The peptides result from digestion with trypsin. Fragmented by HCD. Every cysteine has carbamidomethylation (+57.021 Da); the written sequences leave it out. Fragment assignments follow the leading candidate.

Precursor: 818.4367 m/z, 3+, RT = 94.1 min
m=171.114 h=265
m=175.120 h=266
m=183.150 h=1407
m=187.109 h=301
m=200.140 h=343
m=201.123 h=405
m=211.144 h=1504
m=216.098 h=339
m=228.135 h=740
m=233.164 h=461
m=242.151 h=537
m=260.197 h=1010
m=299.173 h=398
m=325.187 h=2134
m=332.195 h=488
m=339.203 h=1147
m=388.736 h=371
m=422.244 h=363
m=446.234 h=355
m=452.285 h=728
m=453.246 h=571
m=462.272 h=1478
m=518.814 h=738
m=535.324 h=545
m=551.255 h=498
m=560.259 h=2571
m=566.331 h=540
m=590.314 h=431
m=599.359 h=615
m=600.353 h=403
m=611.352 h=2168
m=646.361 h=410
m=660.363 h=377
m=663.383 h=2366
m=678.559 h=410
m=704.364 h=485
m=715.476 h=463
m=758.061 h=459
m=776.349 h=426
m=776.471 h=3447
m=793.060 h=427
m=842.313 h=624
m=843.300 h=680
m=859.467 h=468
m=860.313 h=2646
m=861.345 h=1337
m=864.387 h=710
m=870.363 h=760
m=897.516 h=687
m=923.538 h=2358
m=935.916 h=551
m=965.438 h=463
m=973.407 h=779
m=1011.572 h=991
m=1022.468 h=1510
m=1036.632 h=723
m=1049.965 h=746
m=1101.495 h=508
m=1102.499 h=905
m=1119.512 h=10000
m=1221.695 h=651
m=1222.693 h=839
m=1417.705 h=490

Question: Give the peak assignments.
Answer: 260.197 y2, 590.314 y5, 704.364 y6, 864.387 y7, 965.438 y8, 1022.468 y9, 1119.512 y10, 560.259 y10++, 211.144 b2, 325.187 b3, 422.244 b4, 535.324 b5, 663.383 b6, 776.471 b7, 923.538 b8, 1036.632 b9, 1221.695 b11, 1101.495 y10-H2O, 1102.499 y10-NH3, 551.255 y10-H2O++, 646.361 b6-NH3, 183.150 a2, 200.140 int. IN-CO, 216.098 int. NT, 228.135 int. IN, 242.151 int. LQ, 299.173 int. INA, 339.203 int. PLQ, 452.285 int. PLQL, 453.246 int. NPLQ, 599.359 int. PLQLF, 1222.693 b11 13C

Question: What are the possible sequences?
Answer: PINPLQLFINALPGTCNNTDLK
Certainty: confident
Next best: none close

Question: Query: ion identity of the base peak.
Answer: That's y10 at m/z 1119.512, in other words the last 10 residues (PGTCNNTDLK), charge 1+.

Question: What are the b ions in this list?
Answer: b2, b3, b4, b5, b6, b7, b8, b9 and b11.

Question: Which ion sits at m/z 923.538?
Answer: The signal at m/z 923.538 is annotated b8: the first 8 residues (PINPLQLF), charge 1+.